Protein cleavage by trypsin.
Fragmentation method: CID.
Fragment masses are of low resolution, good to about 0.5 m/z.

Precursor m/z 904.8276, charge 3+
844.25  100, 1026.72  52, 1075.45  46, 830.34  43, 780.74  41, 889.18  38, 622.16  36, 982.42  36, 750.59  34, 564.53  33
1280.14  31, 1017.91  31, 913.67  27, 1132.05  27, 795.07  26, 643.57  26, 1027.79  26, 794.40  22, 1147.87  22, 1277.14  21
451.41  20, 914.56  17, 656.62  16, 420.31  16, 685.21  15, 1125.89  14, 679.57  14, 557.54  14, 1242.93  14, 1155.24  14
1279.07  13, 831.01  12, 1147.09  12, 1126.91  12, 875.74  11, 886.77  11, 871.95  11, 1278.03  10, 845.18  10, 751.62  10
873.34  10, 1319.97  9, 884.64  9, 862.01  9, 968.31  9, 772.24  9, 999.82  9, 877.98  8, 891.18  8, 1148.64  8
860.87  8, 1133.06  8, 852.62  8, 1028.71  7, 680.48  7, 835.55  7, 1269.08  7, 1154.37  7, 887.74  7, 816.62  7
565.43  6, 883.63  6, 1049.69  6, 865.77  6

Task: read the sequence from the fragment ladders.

In neutral form, the 3+ precursor at m/z 904.8276 has a mass of 2711.461 Da.

We read the y series from the C-terminus, starting from water plus a proton (19.018):
y1 451.41: +432.39 = K(+304.21)
y2 564.53: +113.12 = L/I
y3 679.57: +115.04 = D
y4 750.59: +71.02 = A
y5 913.67: +163.08 = Y
y6 1026.72: +113.05 = L/I
y7 1125.89: +99.17 = V
y9 1319.97: +194.08 = a gap that may be G + H, or P + P (this step gives no order)
From the last y ion up to MH+: 1392.50 = a gap, not read here

b ladder, read from the N-terminal end, beginning with a proton (1.007):
b1 420.31: +419.30 = D with the terminal +304.21
b2 852.62: +432.31 = K(+304.21)
b3 999.82: +147.20 = F
b5 1242.93: +243.11 = a gap that may be D + Q, or E + N, or G + W, or R + S (this step gives no order)

b 1242.93 plus y 1319.97 differs from the neutral mass plus two protons by 150.58 = a gap, not read here

Reading, N- to C-terminus: [TMTpro]-DK[TMTpro]F<243.11><150.58><194.08>VLYADLK[TMTpro] (unresolved stretches are given as masses). Mass does not tell L from I, so L stands for either.

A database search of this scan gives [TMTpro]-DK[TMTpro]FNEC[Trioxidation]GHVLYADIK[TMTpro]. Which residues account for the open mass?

243.11: NE, 243.086 by calculation
150.58: C[Trioxidation], 150.994 by calculation
194.08: GH, 194.080 by calculation
Its calculated mass is 2711.441 Da, and the precursor gives 2711.461.

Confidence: 0.85
Fragment assignments:
mz,ion
844.25,b9++
1026.72,y6+
1075.45,b13++
622.16,b5++
982.42,b11++
750.59,y4+
564.53,y2+
1017.91,b12++
913.67,y5+
1132.05,b14++
1027.79,y6+ isotope
794.40,b8++
451.41,y1+
914.56,y5+ isotope
420.31,b1+
1125.89,y7+
679.57,y3+
557.54,b4++
1242.93,b5+
1147.09,y14++
1126.91,y7+ isotope
751.62,y4+ isotope
1319.97,y9+
999.82,b3+
852.62,b2+
680.48,y3+ isotope
565.43,y2+ isotope